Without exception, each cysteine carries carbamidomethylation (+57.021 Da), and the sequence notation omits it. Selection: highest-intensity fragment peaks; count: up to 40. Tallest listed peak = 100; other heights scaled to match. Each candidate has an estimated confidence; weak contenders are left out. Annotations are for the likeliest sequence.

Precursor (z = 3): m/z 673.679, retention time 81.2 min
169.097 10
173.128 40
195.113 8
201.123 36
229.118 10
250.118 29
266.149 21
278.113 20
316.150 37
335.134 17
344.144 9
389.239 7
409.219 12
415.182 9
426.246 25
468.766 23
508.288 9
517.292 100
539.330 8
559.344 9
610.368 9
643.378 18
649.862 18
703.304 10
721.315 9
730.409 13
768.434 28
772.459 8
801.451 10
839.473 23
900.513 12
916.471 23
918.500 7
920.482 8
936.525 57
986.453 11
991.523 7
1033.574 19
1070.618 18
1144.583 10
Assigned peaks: 426.246 (y4), 539.330 (y5 +L), 610.368 (y6 +A), 768.434 (y8 +GT), 839.473 (y9 +A), 936.525 (y10 +P), 468.766 (y10++), 1033.574 (y11 +P), 517.292 (y11++), 649.862 (y14++ +PPA), 721.315 (b7), 986.453 (b10 +PPA), 409.219 (y4-NH3), 508.288 (y11-H2O++), 703.304 (b7-H2O), 169.097 (int PA), 195.113 (int PP), 266.149 (int PPA)
Assignment: AGVNDYTPPAPPAGTALPGPR (0.90)
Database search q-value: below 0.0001; Protein: Cytochrome c-type biogenesis protein CycH (cycH, Q5LQY3); Residues: 303-323
Probable second peptide in the scan: NYGIQNVAVIEK (2+), giving 278.113 (b2), 335.134 (b3), 389.239 (y3), 559.344 (y5), 772.459 (y7), 900.513 (y8), 1070.618 (y10)

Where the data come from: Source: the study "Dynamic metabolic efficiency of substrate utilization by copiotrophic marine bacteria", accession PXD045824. The study's record names Alteromonas macleodii and Ruegeria pomeroyi DSS-3. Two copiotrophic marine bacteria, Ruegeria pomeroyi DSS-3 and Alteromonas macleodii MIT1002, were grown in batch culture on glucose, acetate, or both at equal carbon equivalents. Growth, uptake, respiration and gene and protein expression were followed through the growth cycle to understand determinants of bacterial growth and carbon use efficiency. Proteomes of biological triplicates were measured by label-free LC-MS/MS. Experimental condition: strain: DSS-3; material: cells; medium: acetate. The proteins underwent trypsin digestion. The peptides were measured on Orbitrap Fusion.